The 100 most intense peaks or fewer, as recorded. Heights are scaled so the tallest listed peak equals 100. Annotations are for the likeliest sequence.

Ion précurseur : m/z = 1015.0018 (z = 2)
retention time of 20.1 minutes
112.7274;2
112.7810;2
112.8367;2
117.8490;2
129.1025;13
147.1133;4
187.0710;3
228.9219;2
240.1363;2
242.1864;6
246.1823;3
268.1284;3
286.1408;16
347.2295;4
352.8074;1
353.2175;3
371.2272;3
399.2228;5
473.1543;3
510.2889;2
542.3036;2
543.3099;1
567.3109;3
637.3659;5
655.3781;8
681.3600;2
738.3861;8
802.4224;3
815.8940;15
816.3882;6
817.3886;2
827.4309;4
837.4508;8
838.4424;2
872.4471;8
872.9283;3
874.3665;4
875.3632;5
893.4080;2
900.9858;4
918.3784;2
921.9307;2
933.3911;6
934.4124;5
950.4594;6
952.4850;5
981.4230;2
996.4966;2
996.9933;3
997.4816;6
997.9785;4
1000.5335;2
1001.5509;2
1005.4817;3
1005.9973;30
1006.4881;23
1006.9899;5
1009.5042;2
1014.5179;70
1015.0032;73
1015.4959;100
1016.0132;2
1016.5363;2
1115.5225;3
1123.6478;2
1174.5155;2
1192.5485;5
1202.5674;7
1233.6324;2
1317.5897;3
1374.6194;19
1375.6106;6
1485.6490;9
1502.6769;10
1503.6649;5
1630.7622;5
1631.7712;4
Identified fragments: 147.11: y1, 246.18: y2, 347.23: y3, 510.29: y4, 567.31: y5, 681.36: y6, 738.39: y7, 837.45: y8, 952.49: y9, 1115.52: y10, 1202.57: y11, 1317.59: y12, 1374.62: y13, 1502.68: y14, 1630.76: y15, 815.89: y15^2, 872.45: y16^2, 950.46: y18^2, 187.07: b2, 286.14: b3, 399.22: b4, 655.38: b6, 827.43: b8, 1192.55: b11, 129.10: y1-18, 1485.65: y14-17, 268.13: b3-18, 637.37: b6-18, 1174.52: b11-18, 371.23: a4, 1006.00: precursor-18^2, 1015.00: precursor^2, 242.19: int IK, 816.39: y15^2 13C, 1015.50: precursor^2 13C, 1631.77: y15 13C
Shortlist: {"EGVIKQGDSYDVGNGYTVK": 0.99}
Chemical formula: C88H137N23O32; Calculated mass: 2027.9800 Da; Error: +4.5 ppm; Backbone bonds with an ion: 18 of 18; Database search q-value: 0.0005; Source protein: S-layer protein (slp, Q6M088); Location: 278-296; Organism: Methanococcus maripaludis; Measured neutral mass: 2027.989 Da; Termini: one end was not made by the enzyme; Residues whose order the peaks leave open: none

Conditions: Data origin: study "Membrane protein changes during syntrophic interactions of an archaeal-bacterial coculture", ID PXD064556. The study covers Nitratidesulfovibrio vulgaris str. Hildenborough and Methanococcus maripaludis S2. Experimental condition: treatment: monoculture; material: whole cells; medium: CCMA medium, anaerobic, 37 °C; time: stationary phase. Proteins were digested with trypsin. The instrument was Orbitrap Exploris 480, and the fragmentation method was HCD.